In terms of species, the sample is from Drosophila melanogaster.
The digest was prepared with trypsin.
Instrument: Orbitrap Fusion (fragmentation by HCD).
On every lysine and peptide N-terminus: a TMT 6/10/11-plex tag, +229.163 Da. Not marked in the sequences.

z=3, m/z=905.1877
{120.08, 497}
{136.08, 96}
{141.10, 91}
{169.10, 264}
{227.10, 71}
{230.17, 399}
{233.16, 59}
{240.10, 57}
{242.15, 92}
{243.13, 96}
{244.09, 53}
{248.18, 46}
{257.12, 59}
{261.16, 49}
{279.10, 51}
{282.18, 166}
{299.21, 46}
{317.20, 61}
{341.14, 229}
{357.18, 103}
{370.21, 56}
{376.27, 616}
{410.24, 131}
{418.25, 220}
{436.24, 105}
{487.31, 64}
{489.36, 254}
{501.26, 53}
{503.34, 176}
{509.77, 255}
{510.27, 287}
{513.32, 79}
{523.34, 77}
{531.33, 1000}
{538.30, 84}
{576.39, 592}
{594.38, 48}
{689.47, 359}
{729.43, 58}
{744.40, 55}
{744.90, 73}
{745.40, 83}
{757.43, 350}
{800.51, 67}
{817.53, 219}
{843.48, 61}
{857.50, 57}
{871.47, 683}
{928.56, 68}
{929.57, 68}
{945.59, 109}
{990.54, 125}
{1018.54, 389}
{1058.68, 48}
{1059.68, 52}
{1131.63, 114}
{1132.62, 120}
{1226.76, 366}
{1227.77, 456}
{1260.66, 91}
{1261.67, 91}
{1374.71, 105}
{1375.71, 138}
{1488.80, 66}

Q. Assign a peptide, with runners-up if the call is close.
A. STLPENFLENLPALQQLSLK (confidence 0.99)

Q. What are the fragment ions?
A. {"y1": 376.27, "y2": 489.36, "y3": 576.39, "y4": 689.47, "y5": 817.53, "y6": 945.59, "y7": 1058.68, "y9": 1226.76, "b1": 317.20, "b2": 418.25, "b3": 531.33, "b5": 757.43, "b6": 871.47, "b7": 1018.54, "b8": 1131.63, "b9": 1260.66, "b10": 1374.71, "y5-NH3": 800.51, "y6-NH3": 928.56, "b3-H2O": 513.32, "a3": 503.34, "a5": 729.43, "a6": 843.48, "a7": 990.54, "internal PA-CO": 141.10, "internal PA": 169.10, "internal PE": 227.10, "internal FL-CO": 233.16, "internal LQ": 242.15, "internal LE": 243.13, "internal EN": 244.09, "internal QQ": 257.12, "internal FL": 261.16, "internal LPA": 282.18, "internal PEN": 341.14, "internal LEN": 357.18, "internal LQQ": 370.21, "internal PALQ": 410.24, "internal PALQQ": 538.30, "Imm-F": 120.08, "whole tag": 230.17, "y6-NH3 iso1": 929.57, "y7 iso1": 1059.68, "b8 iso1": 1132.62, "y9 iso1": 1227.77, "b9 iso1": 1261.67, "b10 iso1": 1375.71}